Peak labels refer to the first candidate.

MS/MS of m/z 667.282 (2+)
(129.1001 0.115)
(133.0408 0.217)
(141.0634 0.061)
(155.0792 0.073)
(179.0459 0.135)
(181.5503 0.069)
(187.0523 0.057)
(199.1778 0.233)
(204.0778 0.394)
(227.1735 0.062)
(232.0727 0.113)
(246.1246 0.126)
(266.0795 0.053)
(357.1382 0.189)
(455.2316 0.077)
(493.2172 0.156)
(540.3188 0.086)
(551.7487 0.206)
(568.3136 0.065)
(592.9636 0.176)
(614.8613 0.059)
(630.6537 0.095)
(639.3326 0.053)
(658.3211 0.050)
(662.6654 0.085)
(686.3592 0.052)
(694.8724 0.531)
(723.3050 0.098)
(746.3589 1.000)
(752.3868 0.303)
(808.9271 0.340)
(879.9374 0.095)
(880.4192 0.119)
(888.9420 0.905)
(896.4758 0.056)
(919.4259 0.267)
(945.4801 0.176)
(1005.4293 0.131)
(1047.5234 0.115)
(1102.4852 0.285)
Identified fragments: 179.0459 (y1 +C(+57.02)), 493.2172 (y4 +SNL), 746.3589 (y6 +PR), 1005.4293 (y9 +GSD), 1102.4852 (y10 +P), 551.7487 (y10(2+)), 232.0727 (b2 +C(+57.02)A), 133.0408 (a1), 204.0778 (a2), 357.1382 (PGSD internal), 455.2316 (PRSN internal), 568.3136 (PRSNL internal)
Peptide call: C(+57.02)APGSDPRSNLC(+57.02) (90%)
Modifications: carbamidomethylation on C1 and carbamidomethylation on C12; Chemical formula: C51H84N18O20S2; Explained intensity: 40%; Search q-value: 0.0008; Precursor neutral mass: 1332.549 Da

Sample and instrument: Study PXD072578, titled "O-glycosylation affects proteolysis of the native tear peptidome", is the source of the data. The sample analysed here came from Homo sapiens. Recorded for this sample: material: tear fluid; extract: endogenous peptides (10 kDa filtrate). Digestion: none; peptides measured without protease treatment. Peptides were fragmented with HCD and the spectra were recorded on Orbitrap Eclipse.